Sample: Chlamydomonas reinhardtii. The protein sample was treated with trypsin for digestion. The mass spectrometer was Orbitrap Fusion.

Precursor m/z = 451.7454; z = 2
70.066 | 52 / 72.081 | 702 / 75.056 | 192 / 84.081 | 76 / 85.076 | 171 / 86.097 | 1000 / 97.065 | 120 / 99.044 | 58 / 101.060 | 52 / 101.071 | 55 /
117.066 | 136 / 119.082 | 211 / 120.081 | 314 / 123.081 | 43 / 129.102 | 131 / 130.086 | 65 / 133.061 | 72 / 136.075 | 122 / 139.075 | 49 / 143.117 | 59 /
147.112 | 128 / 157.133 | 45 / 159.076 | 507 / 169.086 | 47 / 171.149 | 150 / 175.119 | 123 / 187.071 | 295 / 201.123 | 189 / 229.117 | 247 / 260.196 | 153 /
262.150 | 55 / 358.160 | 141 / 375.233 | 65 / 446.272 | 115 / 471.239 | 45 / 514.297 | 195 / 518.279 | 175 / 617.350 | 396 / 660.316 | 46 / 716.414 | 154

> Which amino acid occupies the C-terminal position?
Lysine, written K.

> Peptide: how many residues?
It contains 8 residues.

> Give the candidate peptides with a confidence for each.
DAVVEELK
Posterior probability: 99%
Close rivals: none close

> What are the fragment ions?
72.08 -> V immonium, 84.08 -> K-NH3 immonium, 86.10 -> L/I immonium, 129.10 -> y1-H2O, 130.09 -> y1-NH3, 147.11 -> y1, 159.08 -> a2, 187.07 -> b2, 201.12 -> VE-CO internal, 229.12 -> VE internal, 260.20 -> y2, 358.16 -> VEE internal, 518.28 -> y4, 617.35 -> y5, 716.41 -> y6